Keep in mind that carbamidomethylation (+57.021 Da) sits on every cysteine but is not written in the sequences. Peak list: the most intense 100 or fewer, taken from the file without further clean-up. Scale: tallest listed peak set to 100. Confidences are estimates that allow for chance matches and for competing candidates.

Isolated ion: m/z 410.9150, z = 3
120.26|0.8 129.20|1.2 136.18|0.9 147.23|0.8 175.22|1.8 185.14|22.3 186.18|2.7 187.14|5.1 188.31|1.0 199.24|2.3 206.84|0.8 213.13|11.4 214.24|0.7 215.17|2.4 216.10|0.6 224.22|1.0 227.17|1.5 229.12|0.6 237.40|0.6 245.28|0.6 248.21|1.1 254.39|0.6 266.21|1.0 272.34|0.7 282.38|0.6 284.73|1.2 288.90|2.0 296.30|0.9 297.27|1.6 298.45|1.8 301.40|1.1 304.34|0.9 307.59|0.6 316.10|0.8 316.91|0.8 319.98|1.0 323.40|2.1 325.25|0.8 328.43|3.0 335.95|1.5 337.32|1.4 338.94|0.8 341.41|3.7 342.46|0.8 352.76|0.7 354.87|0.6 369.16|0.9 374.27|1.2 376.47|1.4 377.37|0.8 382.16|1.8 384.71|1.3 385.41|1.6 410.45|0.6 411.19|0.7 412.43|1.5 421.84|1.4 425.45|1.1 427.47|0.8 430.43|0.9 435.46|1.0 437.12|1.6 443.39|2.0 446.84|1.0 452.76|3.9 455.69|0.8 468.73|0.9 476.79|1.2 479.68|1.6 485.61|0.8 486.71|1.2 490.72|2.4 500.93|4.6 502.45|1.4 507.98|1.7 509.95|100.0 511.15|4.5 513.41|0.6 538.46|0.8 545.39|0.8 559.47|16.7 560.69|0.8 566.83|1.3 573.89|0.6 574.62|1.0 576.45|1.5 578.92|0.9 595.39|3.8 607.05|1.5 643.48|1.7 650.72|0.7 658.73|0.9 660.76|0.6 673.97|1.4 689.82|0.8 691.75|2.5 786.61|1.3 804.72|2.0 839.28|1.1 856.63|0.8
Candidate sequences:
- IVDVLDSIKTK (confidence 0.99)
Modified residues: none | Calculated monoisotopic mass: 1229.7231 Da | Share of listed intensity explained: 58% | Bond coverage: 4 of 10 | Protein: Carbonic anhydrase (CA2, A0A8D0JUY7) | Position in protein: 204-214 | Species: Sus scrofa | Residues the ladder does not order: V4-L5, D6-K11
Peaks accounted for:
- 691.75: y6
- 452.76: y8++
- 509.95: y9++
- 559.47: y10++
- 213.13: b2
- 443.39: y8-H2O++
- 500.93: y9-H2O++
- 185.14: a2

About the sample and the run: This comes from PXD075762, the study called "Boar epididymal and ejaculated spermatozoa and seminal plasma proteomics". The sample originates from Sus scrofa domesticus. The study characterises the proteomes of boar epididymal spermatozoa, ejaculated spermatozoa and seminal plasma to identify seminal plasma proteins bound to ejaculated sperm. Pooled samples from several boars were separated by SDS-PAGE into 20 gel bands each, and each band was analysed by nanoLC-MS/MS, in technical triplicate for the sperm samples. Conditions of this sample: strain: Pietrain; material: epididymal spermatozoa; health: mature fertile; fraction: gel band 14; extract: SDS extraction, SDS-PAGE in-gel tryptic digest. Cleavage enzyme: trypsin. The peptide ions were fragmented by CID; the mass spectrometer was LTQ Orbitrap Velos. The fragment scans are low resolution (about ±0.5 m/z).